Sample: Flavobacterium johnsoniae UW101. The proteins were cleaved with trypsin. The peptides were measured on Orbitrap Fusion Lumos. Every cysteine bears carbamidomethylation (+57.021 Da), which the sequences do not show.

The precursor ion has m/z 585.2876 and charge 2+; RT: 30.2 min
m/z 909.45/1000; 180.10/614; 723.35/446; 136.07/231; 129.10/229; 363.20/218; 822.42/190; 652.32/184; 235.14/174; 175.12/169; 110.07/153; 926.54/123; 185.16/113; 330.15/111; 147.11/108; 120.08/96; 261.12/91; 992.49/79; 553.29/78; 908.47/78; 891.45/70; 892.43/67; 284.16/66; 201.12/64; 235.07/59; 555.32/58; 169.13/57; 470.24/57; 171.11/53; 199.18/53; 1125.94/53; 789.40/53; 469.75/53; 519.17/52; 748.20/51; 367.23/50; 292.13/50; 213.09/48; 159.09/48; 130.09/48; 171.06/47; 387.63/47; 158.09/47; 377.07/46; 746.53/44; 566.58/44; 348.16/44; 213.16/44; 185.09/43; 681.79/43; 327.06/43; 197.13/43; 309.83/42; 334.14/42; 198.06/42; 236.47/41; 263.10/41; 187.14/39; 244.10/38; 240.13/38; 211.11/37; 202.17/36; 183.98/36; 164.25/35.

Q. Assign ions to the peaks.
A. Y immonium at 136.07 | y1-NH3 at 158.09 | W immonium at 159.09 | int. VA at 171.11 | y1 at 175.12 | b2-CH4SO at 197.13 | int. M(ox)S at 235.07 | b2 at 261.12 | b3-CH4SO at 284.16 | int. GAY at 292.13 | b3-H2O at 330.15 | int. M(ox)SV at 334.14 | b3 at 348.16 | precursor-CH4SO++ at 553.29 | y5 at 652.32 | y6 at 723.35 | y7 at 822.42 | y8-H2O at 891.45 | y8-NH3 at 892.43 | y8 at 909.45 | y9-CH4SO at 992.49

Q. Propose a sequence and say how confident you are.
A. IM(ox)SVAGAYWR (prob. 99%)

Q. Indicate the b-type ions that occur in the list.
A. b2 and b3.

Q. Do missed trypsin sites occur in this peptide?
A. No missed cleavages.